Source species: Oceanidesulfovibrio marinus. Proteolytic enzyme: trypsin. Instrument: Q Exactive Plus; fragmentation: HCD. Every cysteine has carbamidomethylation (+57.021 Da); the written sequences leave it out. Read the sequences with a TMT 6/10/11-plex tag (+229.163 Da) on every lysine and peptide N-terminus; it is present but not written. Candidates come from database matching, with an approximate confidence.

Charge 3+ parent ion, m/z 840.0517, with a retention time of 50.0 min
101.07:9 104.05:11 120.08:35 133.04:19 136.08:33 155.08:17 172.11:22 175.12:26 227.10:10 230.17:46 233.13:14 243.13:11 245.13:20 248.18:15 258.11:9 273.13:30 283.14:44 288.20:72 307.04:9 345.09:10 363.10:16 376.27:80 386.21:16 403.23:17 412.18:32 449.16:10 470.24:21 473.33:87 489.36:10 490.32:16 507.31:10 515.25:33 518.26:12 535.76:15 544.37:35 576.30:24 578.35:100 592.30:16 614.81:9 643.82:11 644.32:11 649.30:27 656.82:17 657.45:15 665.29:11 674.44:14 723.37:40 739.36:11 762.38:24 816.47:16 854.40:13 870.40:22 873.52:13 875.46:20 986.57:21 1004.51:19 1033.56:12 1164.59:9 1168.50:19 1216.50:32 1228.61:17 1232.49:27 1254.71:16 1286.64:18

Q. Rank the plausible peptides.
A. TNMFM[+15.9949]CSDPGQELIMDDLR, strong, 85%; else TNM[+15.9949]FMCSDPGQELIMDDLR, very weak, 10%
Positional isomers that this scan does not fully resolve.

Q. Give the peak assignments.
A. 175.12 = y(1), 288.20 = y(2), 403.23 = y(3), 518.26 = y(4), 649.30 = y(5), 762.38 = y(6), 875.46 = y(7), 1004.51 = y(8), 1286.64 = y(11), 643.82 = y(11)++, 576.30 = b(3), 723.37 = b(4), 870.40 = b(5), 1232.49 = b(8), 1168.50 = b(8)-CH4SO, 283.14 = int. PGQ, 345.09 = int. CSD-H2O, 363.10 = int. CSD, 412.18 = int. PGQE, 101.07 = Imm-Q, 104.05 = Imm-M, 120.08 = Imm-F, 133.04 = Imm-C(cam), 230.17 = whole tag, 644.32 = y(11)++ 13C

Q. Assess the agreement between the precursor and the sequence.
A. Compared with the calculated m/z (840.0476), the error amounts to +4.8 ppm.